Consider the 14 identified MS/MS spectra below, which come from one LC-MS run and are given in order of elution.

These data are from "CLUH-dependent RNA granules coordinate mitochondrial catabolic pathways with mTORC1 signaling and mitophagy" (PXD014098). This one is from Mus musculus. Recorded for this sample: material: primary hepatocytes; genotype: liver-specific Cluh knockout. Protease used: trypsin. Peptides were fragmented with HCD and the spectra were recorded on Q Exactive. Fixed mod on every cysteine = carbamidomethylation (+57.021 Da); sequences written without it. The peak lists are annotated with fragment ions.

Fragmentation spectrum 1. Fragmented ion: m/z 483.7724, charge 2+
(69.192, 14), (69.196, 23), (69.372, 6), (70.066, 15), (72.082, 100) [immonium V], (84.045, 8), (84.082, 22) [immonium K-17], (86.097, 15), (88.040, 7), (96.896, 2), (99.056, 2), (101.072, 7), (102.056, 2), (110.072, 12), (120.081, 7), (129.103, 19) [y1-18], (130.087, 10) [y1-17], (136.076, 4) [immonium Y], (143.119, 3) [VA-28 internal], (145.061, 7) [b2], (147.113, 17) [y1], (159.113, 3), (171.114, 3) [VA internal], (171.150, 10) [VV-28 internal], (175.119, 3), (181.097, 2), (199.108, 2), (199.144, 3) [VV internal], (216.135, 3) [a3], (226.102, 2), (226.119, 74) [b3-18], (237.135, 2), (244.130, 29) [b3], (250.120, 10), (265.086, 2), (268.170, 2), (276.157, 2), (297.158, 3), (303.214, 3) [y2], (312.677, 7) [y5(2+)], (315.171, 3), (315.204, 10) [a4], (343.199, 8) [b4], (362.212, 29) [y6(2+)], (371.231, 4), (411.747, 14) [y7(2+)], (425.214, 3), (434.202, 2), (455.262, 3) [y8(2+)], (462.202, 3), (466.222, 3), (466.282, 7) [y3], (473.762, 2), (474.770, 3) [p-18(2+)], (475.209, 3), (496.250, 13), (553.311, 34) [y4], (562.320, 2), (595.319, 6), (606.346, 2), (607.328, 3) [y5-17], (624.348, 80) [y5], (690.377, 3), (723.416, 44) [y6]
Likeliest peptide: GSVVASYRK
Chance of being right: 99%
Close rivals: none

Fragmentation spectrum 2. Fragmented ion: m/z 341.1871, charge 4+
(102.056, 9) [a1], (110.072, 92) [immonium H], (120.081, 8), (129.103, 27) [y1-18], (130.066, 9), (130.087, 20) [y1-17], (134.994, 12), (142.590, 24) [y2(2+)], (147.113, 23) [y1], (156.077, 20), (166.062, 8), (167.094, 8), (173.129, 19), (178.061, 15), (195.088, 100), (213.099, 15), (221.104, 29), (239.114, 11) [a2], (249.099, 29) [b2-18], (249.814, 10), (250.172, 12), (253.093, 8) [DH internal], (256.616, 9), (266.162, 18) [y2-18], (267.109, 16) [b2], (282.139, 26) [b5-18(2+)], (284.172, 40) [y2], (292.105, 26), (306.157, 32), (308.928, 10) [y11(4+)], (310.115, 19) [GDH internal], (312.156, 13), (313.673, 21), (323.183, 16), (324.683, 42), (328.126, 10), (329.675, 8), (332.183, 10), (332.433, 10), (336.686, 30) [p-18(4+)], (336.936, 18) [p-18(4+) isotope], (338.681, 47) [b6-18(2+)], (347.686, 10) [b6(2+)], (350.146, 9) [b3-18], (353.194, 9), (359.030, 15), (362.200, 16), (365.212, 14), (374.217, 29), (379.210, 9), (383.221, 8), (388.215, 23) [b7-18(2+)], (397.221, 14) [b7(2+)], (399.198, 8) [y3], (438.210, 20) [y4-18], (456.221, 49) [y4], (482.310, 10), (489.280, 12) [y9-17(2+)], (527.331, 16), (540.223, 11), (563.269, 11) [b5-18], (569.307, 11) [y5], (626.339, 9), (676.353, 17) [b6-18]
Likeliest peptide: EHTGRLVIGDHK
Chance of being right: 99%
Close rivals: none

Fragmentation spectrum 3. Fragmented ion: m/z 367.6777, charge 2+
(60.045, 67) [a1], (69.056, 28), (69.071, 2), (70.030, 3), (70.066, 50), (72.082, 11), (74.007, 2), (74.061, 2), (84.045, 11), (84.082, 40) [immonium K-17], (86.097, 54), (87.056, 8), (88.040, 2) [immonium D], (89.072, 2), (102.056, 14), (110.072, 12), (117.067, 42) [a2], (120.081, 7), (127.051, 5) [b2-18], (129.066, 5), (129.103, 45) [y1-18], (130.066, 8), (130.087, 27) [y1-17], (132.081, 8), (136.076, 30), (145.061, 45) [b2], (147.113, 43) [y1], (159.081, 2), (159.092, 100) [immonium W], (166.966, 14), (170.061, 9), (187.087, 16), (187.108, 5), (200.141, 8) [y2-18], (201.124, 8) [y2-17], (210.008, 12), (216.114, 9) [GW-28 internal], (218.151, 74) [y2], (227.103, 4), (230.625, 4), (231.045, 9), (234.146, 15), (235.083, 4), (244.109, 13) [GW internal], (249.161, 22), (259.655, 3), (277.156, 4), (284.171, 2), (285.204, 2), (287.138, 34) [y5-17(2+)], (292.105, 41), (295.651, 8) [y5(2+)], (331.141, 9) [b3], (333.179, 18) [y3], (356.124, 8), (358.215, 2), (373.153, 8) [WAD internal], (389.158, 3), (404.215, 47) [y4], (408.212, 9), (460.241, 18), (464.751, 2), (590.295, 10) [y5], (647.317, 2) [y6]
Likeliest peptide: SGWADAK
Chance of being right: 99%
Close rivals: none

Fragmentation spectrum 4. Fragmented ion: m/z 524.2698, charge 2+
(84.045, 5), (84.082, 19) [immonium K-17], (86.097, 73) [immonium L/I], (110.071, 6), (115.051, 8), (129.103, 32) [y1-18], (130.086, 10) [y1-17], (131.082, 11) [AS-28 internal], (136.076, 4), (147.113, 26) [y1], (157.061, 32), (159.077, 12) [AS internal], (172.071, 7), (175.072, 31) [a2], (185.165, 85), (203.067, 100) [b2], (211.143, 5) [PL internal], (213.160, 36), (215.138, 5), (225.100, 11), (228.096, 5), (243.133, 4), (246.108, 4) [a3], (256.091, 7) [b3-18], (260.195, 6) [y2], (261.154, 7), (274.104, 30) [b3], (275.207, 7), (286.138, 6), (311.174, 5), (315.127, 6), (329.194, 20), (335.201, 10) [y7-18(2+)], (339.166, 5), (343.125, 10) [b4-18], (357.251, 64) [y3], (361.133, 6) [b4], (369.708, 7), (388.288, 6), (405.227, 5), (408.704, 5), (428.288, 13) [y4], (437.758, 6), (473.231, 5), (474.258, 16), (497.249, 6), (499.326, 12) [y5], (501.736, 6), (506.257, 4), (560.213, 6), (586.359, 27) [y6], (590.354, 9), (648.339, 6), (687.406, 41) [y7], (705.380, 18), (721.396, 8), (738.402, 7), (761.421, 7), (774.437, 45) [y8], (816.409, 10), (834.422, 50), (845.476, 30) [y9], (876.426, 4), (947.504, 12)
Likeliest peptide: SDASTSAAPLK
Chance of being right: 99%
Close rivals: none
Further peaks fit a co-eluting peptide: VLEDSDLKK [z=2] - b2 213.16, y2 275.21, y5 590.35, y6 705.38, y7 834.42, y8 947.50

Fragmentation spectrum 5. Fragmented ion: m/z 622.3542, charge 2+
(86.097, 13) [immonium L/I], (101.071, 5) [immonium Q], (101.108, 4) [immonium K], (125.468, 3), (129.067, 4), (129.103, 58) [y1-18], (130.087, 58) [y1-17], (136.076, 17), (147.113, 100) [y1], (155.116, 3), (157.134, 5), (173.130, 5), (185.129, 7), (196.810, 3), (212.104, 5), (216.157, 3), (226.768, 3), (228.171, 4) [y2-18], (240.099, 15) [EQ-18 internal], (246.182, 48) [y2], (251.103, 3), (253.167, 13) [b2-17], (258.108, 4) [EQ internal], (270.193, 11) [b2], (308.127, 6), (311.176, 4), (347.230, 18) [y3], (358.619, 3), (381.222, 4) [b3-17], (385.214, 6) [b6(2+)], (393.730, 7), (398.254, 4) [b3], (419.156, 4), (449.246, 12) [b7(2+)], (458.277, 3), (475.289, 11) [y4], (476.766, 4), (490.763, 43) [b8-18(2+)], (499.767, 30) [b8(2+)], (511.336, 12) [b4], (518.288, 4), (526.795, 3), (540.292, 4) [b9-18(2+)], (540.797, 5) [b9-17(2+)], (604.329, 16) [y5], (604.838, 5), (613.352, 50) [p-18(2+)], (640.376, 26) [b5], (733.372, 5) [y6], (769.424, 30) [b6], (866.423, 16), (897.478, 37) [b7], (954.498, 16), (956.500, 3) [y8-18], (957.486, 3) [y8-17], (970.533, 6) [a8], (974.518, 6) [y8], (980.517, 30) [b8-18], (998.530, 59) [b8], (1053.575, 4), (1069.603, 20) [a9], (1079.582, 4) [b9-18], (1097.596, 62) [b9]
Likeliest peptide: LRQIEEQTVK
Chance of being right: 99%
Close rivals: none

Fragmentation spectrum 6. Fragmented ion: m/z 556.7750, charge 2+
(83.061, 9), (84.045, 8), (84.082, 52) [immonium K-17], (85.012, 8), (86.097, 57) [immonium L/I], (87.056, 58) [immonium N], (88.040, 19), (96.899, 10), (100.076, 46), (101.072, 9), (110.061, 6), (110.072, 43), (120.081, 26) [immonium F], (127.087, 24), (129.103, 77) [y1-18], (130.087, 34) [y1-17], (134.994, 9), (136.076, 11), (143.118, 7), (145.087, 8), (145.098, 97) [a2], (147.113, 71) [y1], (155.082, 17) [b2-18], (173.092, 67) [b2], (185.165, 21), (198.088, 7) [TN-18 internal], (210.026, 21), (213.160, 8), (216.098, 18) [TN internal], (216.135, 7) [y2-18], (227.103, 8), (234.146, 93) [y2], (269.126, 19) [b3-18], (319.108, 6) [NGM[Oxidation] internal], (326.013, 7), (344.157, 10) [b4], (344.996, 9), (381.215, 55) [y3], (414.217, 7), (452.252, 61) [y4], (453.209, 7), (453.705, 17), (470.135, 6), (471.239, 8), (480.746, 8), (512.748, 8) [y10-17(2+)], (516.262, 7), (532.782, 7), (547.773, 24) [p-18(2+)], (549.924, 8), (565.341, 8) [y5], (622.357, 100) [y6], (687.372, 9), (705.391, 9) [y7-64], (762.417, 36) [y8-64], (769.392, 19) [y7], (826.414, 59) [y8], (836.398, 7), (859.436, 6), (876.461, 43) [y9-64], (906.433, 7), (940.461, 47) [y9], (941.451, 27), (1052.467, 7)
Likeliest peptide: ATNGM[Oxidation]GLAFSK
Chance of being right: 99%
Close rivals: none

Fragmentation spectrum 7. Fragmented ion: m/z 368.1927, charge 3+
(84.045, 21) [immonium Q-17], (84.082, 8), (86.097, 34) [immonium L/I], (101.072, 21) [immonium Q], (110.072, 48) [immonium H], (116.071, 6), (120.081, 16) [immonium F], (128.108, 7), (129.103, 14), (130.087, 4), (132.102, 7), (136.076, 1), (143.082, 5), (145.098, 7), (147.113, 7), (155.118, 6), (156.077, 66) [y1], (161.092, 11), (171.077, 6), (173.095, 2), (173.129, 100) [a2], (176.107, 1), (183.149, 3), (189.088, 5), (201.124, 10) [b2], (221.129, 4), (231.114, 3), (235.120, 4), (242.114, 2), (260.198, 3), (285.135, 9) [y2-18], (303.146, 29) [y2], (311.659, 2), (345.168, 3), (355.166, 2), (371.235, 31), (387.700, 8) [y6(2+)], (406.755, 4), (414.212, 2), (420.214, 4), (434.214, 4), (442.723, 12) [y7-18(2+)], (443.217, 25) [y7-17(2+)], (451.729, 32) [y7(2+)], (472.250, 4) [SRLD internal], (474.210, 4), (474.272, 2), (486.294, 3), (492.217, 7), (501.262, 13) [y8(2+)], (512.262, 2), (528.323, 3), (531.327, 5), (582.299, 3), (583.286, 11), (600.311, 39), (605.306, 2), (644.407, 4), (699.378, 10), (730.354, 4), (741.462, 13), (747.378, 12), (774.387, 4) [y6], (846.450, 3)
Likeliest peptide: TVQSRLDFH
Chance of being right: 99%
Close rivals: none

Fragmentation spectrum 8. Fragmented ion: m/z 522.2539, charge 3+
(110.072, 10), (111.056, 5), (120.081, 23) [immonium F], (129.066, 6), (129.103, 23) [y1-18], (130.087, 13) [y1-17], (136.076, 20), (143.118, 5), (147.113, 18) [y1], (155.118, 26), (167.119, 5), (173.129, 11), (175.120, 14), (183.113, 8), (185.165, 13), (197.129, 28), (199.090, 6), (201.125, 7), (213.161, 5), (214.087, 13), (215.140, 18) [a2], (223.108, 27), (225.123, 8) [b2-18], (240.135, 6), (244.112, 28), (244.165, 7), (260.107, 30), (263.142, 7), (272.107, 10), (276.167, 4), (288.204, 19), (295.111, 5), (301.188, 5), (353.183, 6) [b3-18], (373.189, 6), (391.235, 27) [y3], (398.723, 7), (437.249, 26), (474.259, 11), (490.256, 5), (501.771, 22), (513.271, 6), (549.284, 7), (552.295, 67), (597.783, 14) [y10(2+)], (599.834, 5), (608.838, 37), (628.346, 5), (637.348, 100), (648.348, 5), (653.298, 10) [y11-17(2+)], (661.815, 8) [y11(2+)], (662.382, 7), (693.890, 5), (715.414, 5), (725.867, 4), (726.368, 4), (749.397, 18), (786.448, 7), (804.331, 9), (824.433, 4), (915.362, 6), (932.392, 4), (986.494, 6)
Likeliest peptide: ELQEQMSRGDPFK
Chance of being right: 90%
Close rivals: none

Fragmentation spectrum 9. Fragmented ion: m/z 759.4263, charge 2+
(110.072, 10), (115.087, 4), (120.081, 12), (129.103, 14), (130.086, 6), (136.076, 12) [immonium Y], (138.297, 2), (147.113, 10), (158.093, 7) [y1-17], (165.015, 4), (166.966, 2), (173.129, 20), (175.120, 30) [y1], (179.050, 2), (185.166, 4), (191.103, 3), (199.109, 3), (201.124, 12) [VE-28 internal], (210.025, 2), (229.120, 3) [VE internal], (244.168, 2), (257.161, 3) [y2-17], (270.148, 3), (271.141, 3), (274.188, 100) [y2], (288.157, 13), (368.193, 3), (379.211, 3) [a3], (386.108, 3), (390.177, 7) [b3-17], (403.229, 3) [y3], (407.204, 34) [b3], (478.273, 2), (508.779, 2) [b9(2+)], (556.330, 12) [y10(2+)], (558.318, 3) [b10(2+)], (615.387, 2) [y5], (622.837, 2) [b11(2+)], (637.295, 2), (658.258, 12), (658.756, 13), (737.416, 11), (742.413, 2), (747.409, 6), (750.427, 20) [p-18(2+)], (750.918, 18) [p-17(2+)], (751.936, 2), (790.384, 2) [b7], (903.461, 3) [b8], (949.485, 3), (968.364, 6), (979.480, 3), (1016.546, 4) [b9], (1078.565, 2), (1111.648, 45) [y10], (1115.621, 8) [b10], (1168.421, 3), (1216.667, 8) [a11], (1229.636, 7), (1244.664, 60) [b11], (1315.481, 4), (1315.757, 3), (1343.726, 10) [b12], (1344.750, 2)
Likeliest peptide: YSRPGTQLLVEVR
Chance of being right: 99%
Close rivals: none

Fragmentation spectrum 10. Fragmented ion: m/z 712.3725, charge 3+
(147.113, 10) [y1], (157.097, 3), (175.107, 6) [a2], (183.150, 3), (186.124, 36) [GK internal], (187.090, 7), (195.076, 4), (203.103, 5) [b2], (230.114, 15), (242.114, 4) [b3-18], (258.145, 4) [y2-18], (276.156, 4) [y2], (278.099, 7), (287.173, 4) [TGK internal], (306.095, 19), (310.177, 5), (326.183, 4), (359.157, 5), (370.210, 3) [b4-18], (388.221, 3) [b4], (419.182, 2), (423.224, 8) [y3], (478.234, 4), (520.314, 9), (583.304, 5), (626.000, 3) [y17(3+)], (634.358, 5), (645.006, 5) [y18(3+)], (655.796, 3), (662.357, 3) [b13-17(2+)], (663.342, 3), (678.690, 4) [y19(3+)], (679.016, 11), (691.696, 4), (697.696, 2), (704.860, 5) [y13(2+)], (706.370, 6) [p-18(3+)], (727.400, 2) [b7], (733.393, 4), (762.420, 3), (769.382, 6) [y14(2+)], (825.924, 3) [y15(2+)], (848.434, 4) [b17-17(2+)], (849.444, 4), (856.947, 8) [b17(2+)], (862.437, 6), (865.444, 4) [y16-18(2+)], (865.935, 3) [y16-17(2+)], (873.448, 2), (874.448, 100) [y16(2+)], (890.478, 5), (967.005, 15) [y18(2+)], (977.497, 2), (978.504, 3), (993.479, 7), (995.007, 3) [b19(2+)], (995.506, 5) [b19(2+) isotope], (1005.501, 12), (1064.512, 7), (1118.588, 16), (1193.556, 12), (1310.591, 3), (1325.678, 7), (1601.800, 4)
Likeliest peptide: TTGKPIEASIRGELSGDFEK
Chance of being right: 90%
Close rivals: none

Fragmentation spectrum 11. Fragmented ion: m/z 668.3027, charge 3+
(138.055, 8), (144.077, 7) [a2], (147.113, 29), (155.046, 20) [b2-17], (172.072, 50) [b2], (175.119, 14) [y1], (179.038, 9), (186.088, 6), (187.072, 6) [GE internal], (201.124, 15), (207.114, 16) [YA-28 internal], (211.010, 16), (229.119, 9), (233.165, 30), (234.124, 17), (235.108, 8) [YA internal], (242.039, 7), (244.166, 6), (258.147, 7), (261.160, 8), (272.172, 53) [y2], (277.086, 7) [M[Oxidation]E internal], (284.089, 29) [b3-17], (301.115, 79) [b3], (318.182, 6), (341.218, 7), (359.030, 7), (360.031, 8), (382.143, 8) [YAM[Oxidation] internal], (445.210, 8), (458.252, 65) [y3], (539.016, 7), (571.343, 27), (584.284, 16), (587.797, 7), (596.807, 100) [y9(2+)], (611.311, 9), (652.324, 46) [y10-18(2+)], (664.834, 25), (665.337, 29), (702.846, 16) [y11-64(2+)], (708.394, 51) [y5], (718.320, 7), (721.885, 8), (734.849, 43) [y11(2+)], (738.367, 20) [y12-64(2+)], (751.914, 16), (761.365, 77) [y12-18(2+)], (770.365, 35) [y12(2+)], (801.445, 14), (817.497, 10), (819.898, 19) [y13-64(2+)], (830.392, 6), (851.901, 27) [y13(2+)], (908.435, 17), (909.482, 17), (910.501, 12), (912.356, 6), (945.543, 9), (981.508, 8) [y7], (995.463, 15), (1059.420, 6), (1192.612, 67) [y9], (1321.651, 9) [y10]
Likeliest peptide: NGEYAM[Oxidation]EPNCLHIWPR
Chance of being right: 99%
Close rivals: none

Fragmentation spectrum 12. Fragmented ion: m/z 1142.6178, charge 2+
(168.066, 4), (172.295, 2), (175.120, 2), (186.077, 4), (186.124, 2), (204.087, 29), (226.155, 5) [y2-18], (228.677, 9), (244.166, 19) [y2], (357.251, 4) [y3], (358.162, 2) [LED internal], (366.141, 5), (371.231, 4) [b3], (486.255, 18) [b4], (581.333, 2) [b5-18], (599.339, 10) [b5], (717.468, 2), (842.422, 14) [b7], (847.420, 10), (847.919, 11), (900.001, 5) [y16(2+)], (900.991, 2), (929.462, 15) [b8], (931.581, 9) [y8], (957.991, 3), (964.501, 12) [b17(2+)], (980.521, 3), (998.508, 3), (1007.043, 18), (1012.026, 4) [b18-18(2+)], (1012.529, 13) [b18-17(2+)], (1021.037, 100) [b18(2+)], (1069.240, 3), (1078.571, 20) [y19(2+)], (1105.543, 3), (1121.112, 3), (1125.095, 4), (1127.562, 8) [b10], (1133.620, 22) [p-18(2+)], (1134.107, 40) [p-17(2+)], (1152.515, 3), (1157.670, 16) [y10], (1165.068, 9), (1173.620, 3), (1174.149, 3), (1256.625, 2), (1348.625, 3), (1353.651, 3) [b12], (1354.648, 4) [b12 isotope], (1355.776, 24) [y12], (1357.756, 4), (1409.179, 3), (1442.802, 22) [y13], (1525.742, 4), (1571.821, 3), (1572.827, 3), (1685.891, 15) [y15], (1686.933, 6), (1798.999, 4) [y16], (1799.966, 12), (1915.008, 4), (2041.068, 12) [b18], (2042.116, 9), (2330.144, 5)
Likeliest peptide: KLEDINESPTPEGFTRIIPK
Chance of being right: 99%
Close rivals: none

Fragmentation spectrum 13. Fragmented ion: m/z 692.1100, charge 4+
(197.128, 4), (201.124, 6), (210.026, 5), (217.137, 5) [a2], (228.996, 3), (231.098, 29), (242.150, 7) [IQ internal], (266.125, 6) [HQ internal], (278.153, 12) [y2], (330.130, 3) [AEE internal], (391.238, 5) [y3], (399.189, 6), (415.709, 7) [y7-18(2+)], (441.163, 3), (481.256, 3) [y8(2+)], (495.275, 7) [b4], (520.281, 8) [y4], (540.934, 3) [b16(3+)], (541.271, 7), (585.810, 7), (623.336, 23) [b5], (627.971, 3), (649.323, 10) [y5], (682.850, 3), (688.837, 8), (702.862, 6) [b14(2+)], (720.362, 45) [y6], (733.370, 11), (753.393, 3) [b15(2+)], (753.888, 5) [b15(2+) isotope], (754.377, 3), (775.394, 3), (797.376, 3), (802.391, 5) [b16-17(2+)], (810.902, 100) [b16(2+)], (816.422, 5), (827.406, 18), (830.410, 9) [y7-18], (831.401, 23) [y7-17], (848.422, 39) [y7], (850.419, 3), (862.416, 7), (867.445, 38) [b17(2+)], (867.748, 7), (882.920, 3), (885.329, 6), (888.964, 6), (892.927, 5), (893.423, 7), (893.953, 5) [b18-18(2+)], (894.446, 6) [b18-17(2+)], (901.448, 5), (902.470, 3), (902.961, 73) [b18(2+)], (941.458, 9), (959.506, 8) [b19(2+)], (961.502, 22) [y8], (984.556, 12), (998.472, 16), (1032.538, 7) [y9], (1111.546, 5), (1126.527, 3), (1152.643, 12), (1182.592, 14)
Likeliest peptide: IMIHQPSGGARGQATDIAIQAEEIMK
Chance of being right: 99%
Close rivals: none

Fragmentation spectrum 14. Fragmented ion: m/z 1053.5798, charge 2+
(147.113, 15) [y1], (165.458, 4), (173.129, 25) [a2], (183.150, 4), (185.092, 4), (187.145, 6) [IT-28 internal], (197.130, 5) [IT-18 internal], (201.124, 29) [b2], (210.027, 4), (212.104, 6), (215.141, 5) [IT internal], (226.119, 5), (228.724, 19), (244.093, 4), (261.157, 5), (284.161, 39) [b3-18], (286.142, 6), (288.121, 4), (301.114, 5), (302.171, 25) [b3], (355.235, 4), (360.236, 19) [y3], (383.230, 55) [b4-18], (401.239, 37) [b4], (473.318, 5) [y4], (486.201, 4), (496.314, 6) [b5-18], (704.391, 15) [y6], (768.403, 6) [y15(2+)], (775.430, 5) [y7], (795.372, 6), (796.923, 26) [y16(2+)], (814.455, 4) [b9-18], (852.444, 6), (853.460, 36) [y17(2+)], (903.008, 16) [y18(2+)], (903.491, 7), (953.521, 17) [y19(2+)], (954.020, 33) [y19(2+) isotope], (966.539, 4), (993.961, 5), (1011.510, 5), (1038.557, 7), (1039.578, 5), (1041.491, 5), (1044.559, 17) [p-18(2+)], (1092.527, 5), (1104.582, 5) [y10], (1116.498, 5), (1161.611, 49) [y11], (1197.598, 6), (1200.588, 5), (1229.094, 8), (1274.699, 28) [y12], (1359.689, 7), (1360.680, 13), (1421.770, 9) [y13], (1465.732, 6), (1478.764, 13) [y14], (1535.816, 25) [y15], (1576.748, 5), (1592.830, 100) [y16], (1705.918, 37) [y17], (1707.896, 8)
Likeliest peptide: SITVIGGGFLGSELACALGRK
Chance of being right: 90%
Close rivals: none